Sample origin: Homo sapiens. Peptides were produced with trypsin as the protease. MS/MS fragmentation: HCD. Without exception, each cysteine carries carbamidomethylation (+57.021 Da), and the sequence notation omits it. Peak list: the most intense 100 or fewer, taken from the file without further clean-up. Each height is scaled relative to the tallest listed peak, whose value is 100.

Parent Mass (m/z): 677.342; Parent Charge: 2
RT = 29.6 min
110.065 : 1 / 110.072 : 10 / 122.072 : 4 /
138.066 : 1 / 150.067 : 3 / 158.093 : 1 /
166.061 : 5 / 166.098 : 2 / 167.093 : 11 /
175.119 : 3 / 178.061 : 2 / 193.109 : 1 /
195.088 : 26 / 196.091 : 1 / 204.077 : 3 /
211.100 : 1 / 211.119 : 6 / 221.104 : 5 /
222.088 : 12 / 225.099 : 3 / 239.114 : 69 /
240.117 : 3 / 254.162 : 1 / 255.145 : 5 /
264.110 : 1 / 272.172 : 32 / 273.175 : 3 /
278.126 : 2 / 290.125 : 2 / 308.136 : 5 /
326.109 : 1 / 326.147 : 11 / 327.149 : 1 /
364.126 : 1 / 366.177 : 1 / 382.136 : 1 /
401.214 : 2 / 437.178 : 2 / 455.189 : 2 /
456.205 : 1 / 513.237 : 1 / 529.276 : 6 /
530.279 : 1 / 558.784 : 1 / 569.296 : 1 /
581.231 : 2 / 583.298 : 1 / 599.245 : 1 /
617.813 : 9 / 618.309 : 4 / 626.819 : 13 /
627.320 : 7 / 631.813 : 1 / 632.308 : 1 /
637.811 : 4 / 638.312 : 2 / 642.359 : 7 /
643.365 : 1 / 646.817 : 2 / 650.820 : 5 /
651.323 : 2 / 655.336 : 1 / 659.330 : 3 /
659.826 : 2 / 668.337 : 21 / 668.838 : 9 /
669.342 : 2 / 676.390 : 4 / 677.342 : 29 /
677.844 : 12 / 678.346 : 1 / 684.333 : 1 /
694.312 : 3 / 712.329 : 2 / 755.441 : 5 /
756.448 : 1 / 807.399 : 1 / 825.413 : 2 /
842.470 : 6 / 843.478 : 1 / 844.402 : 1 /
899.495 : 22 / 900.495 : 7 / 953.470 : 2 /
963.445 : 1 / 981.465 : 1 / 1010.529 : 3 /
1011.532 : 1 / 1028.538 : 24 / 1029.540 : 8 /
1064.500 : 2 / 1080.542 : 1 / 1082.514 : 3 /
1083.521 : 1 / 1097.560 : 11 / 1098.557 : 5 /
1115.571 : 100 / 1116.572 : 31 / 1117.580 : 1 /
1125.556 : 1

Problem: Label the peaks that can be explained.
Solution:
110.07: imm H
158.09: y(1)-NH3+
175.12: y(1)+
211.12: a(2)+
221.10: b(2)-H2O+
225.10: int. HS
239.11: b(2)+
240.12: b(2)+ isotope
254.16: y(2)-H2O+
255.15: y(2)-NH3+
272.17: y(2)+
273.18: y(2)+ isotope
308.14: b(3)-H2O+
326.15: b(3)+
327.15: b(3)+ isotope
401.21: y(3)+
437.18: b(4)-H2O+
455.19: b(4)+
529.28: y(4)+
530.28: y(4)+ isotope
581.23: b(6)-H2O+
599.25: b(6)+
617.81: y(11)-H2O++
618.31: y(11)-H2O++ isotope
626.82: y(11)++
627.32: y(11)++ isotope
642.36: y(5)+
643.37: y(5)+ isotope
668.34: p-H2O++
668.84: p-H2O++ isotope
669.34: p-H2O++ 2nd isotope
677.34: p++
677.84: p++ isotope
678.35: p++ 2nd isotope
684.33: a(7)+
694.31: b(7)-H2O+
712.33: b(7)+
755.44: y(6)+
756.45: y(6)+ isotope
807.40: b(8)-H2O+
825.41: b(8)+
842.47: y(7)+
843.48: y(7)+ isotope
899.50: y(8)+
900.50: y(8)+ isotope
953.47: b(9)+
1010.53: y(9)-H2O+
1011.53: y(9)-H2O+ isotope
1028.54: y(9)+
1029.54: y(9)+ isotope
1064.50: b(10)-H2O+
1082.51: b(10)+
1083.52: b(10)+ isotope
1097.56: y(10)-H2O+
1098.56: y(10)-H2O+ isotope
1115.57: y(10)+
1116.57: y(10)+ isotope
1117.58: y(10)+ 2nd isotope

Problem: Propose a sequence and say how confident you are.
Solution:
1. THSEGSLLQEPR 99%

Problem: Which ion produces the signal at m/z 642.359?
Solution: It is y(5)+ at m/z 642.359: the last 5 residues (LQEPR), charge 1+.

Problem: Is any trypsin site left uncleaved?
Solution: No missed sites.